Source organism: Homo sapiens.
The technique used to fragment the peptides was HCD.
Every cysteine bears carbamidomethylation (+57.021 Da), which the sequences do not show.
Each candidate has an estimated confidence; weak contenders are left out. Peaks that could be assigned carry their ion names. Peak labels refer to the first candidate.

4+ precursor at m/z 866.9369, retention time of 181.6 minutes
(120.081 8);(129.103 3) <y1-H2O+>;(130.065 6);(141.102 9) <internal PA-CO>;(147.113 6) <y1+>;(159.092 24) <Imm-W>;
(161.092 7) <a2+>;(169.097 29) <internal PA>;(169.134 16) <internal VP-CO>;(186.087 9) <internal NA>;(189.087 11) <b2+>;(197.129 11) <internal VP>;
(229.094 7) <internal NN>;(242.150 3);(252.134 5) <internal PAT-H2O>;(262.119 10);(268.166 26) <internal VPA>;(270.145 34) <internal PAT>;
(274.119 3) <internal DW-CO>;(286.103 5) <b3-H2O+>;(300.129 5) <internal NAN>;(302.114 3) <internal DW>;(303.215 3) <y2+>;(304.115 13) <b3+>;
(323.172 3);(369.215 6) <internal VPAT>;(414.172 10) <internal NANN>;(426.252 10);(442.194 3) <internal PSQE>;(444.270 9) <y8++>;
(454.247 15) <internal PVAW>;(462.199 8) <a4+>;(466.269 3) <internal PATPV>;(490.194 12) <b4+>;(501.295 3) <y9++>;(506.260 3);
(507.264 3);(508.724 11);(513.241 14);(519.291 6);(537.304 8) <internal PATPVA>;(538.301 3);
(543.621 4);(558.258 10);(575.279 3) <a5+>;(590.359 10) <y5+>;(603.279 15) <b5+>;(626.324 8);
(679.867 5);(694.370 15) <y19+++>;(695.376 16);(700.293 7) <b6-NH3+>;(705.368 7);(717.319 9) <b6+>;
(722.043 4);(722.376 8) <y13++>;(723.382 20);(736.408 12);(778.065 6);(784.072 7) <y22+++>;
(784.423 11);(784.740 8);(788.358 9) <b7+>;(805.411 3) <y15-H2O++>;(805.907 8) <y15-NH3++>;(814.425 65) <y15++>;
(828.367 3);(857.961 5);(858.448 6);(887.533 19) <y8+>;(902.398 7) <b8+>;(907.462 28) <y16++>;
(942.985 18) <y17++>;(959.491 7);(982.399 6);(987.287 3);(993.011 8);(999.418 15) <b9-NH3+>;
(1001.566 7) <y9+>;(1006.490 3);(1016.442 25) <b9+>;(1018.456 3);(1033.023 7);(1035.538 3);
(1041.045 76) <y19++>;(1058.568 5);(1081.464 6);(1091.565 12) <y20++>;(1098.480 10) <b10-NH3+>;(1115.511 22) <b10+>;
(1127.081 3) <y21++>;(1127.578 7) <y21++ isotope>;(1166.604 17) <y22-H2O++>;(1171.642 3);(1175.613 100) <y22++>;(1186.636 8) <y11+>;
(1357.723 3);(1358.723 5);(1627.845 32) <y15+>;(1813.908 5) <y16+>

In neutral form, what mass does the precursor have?
3463.718 Da, which is the difference m/z − 1.00728 multiplied by 4.

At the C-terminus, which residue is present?
K, lysine.

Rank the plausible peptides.
TSDWLNANNVPATPVAWPSQEGQNPSLSSIRK (confident)